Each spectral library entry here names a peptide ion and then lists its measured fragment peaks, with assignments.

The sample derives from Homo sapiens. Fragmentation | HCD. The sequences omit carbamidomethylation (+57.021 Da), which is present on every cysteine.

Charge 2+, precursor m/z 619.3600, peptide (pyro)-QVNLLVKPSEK
120.0810	29	?
129.1024	19	y1-H2O
130.0864	11	y1-NH3
147.1128	16	y1
173.0921	7	?
175.1188	16	?
183.1127	16	a2
200.1395	19	int NL-CO
201.0867	8	?
211.1081	11	b2
228.1346	7	int NL
228.1695	5	int VK
258.1438	5	y2-H2O
262.1186	10	?
267.1169	9	?
276.1546	5	y2
284.0087	6	?
314.1343	6	int PSE
325.1507	75	b3
340.1325	6	?
359.2035	5	?
363.1857	7	y3
393.2119	10	?
400.7458	6	y7(2+)
410.2392	29	a4
417.2215	13	?
423.2581	6	?
438.2345	51	b4
442.2294	21	y4-H2O
444.1825	7	?
457.2888	6	y8(2+)
460.2399	100	y4
505.3083	6	y9-H2O(2+)
506.2976	41	?
508.6452	8	?
508.9783	6	?
523.3203	5	a5
532.2482	28	?
534.2955	9	b5-NH3
551.3187	21	b5
555.3283	4	y10-NH3(2+)
570.3249	11	y5-H2O
571.3165	5	?
575.2247	6	?
588.3355	62	y5
601.8510	9	?
603.2574	4	?
610.3566	47	precursor-H2O(2+)
610.8534	73	precursor-NH3(2+)
632.3768	6	b6-H2O
645.3321	26	?
650.3868	6	b6
669.3923	6	y6-H2O
673.3613	7	?
687.4037	72	y6
776.3715	15	?
787.4088	9	?
800.4866	39	y7
825.4106	15	?
890.4119	15	?
913.5721	5	y8
1010.5897	14	y9-NH3
1037.5001	6	?
1038.4812	5	?
Confidence in the match: high